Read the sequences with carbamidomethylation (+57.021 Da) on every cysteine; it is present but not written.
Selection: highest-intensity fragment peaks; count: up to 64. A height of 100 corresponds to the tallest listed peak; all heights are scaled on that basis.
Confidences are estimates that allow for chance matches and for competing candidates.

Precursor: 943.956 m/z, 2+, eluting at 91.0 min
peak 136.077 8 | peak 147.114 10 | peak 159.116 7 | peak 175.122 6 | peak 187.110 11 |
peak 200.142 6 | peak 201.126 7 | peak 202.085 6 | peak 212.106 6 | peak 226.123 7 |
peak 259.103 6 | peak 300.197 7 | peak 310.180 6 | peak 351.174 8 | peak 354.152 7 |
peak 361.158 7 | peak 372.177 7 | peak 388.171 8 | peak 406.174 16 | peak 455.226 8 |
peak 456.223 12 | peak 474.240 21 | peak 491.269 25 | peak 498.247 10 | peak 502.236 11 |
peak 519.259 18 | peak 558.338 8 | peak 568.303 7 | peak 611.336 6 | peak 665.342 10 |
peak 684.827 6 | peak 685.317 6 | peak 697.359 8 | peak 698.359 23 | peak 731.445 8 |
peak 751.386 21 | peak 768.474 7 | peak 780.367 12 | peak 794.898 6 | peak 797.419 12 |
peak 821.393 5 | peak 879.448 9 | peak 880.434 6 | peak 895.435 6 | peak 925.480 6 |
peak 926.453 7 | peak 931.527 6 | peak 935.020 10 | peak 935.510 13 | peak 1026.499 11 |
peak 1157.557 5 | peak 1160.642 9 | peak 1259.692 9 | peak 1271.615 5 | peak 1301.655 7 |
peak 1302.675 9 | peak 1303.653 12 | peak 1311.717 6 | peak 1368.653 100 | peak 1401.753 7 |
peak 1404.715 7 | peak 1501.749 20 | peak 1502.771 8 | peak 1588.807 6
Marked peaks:
y1 +K	147.114
y4 +CAL	491.269
y6 +SS	665.342
y7 +D	780.367
y8 +V	879.448
y9 +F	1026.499
y10 +M	1157.557
y12 +PN	1368.653
y12++	684.827
b4	406.174
b5 +I	519.259
y4-NH3	474.240
b4-H2O	388.171
b5-NH3	502.236
Interpretation: FGSNIPNMFVDSSCALK
Conf.: very likely, 90%
Mods: only the fixed ones
From protein: Erlin-1 (ERLIN1, O75477)
Protein's organism: Homo sapiens
Neutral mass: 1885.897 Da
Peptide ends: one end was not made by the enzyme

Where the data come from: The sample was prepared from Homo sapiens. Sample conditions: strain: HK-2; material: cells. Proteins were subjected to digestion with trypsin. Fragmentation by HCD; spectra measured on Q Exactive.